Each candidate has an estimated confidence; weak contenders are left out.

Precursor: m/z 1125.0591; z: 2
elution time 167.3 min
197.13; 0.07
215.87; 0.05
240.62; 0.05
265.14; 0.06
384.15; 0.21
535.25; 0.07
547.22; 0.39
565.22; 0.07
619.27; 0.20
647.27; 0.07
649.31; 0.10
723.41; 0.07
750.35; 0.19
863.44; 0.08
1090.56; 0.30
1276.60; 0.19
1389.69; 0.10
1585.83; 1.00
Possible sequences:
1) ETGNYVPVIADGGLITGGDIC[+57.0215]K: 90%
Mods: carbamidomethylation on C21; Mass error: -0.4 ppm; Bond coverage: 9 of 21; Neutral mass: 2248.104 Da; Peptide ends: one end was not made by the enzyme
Marked peaks:
- y4, 535.25
- y6, 649.31
- y7, 750.35
- y8, 863.44
- y11, 1090.56
- y13, 1276.60
- y14, 1389.69
- y16, 1585.83
- b5, 565.22
- b4-H2O, 384.15
- b5-H2O, 547.22
- b6-NH3, 647.27
- int(VP), 197.13

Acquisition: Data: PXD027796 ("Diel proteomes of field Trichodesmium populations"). Conditions of this sample: organism: Trichodesmium; material: colonies of mixed morphology; setting: open ocean surface, subtropical Atlantic; extract: SDS protein extract, tryptic digest. The sample was digested using trypsin. Which instrument? Q Exactive HF.